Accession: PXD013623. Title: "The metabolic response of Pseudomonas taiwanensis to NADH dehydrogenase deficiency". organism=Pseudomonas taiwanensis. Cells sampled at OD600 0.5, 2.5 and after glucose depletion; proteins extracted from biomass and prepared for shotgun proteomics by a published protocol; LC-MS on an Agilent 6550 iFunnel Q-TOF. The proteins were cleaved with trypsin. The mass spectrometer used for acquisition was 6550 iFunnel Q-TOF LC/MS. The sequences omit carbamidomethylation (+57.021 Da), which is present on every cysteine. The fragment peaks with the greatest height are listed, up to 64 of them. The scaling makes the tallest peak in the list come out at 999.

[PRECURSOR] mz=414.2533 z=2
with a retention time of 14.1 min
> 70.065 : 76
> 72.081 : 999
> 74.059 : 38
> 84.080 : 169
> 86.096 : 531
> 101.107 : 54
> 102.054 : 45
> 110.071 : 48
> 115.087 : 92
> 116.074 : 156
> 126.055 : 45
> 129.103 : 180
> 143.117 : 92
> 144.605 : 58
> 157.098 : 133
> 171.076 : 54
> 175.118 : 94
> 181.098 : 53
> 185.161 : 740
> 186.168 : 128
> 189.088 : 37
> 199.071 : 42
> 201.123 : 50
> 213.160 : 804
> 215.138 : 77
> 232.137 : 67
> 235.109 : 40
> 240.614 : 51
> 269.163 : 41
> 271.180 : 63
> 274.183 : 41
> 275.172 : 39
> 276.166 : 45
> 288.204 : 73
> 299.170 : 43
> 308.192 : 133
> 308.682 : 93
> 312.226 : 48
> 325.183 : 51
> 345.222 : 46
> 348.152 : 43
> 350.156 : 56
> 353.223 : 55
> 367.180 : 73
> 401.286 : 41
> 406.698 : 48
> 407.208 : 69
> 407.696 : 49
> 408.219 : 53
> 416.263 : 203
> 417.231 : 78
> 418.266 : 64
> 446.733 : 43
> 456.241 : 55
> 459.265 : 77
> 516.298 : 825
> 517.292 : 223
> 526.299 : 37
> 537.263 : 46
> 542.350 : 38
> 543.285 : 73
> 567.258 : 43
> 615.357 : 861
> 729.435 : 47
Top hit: VLVGGGLGR (prob. 99%)
Modifications: none | Calculated mass: 826.5025 Da | Matched intensity: 43% | Bonds covered: 6 of 8 | Precursor neutral mass: 826.492 Da | Order not shown by the fragments: V1-L2
Fragment assignments:
- imm. V, 72.081
- y7, 615.357
- b2, 213.160
- imm. L/I, 86.096
- int VG-CO, 129.103
- int VG, 157.098
- y1, 175.118
- y5, 459.265
- y2, 232.137
- b3, 312.226
- y3, 345.222